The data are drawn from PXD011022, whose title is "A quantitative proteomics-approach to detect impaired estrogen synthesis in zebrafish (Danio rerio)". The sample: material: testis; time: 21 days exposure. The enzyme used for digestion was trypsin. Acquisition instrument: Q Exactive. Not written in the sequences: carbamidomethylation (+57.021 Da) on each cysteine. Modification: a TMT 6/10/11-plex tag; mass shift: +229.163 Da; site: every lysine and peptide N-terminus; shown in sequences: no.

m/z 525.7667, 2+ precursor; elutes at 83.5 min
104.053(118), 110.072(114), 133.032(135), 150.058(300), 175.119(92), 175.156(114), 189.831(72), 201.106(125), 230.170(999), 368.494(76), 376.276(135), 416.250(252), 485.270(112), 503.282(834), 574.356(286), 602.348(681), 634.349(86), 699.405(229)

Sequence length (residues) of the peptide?
7 amino acid residues.

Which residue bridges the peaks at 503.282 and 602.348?
The observed gap, 99.066, agrees with the residue mass of valine (V), 99.068.

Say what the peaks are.
104.053  immonium M
150.058  y1+
230.170  cleaved tag
416.250  b1+
485.270  b2-H2O+
503.282  b2+
574.356  a3+
602.348  b3+
699.405  b4+

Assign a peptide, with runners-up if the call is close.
{"WSVPMAM": "98%"}

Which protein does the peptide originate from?
Succinate dehydrogenase cytochrome b560 subunit, mitochondrial (sdhc, B0S5Q2), residues 61 to 67.